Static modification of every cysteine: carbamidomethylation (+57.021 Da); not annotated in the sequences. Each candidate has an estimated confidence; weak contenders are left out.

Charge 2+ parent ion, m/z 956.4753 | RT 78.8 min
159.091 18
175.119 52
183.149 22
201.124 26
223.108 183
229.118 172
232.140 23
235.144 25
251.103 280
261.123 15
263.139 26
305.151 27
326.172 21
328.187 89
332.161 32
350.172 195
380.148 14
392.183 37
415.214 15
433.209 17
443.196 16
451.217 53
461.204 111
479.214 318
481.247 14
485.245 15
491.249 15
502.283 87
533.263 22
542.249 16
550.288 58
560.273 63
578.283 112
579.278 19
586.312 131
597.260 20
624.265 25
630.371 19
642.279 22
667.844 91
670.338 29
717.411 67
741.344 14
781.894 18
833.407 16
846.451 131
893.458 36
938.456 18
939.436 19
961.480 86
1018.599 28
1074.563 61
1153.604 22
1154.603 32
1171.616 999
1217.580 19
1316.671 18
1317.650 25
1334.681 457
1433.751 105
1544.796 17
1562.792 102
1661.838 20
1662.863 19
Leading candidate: SYVEVYPIDESKPVMR, probability 0.90
Theoretical neutral mass: 1910.9448 Da; Intensity explained: 90%; Bonds covered: 12 of 15; Protein match: Uncharacterized protein (A0A8R2GBH3); Protein positions: 94-109
Fragment ions: 1171.616 y(10), 1334.681 y(11), 479.214 b(4), 251.103 b(2), 350.172 b(3), 223.108 a(2), 229.118 int VE, 586.312 y(10)++, 846.451 y(7), 578.283 b(5), 461.204 b(4)-H2O, 1433.751 y(12), 1562.792 y(13), 667.844 y(11)++, 328.187 int VEV, 502.283 y(4), 961.480 y(8), 717.411 y(6), 560.273 b(5)-H2O, 1074.563 y(9), 550.288 a(5), 451.217 a(4), 175.119 y(1), 392.183 int YVE, 332.161 b(3)-H2O, 670.338 int PIDESK, 263.139 int YV, 201.124 int VE-CO, 1317.650 y(11)-NH3, 235.144 int YV-CO, 1153.604 y(10)-H2O, 326.172 int PID, 630.371 y(5), 1316.671 y(11)-H2O, 781.894 y(13)++, 542.249 int PIDES, 261.123 int YP, 491.249 int YVEV, 741.344 b(6), 481.247 y(8)++

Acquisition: The sample was obtained from Bombyx mori. Sample details: material: whole animal; time: egg, freshly laid (white); stage: egg. Digest: trypsin. Instrument: Orbitrap Exploris 480 (fragmentation by HCD).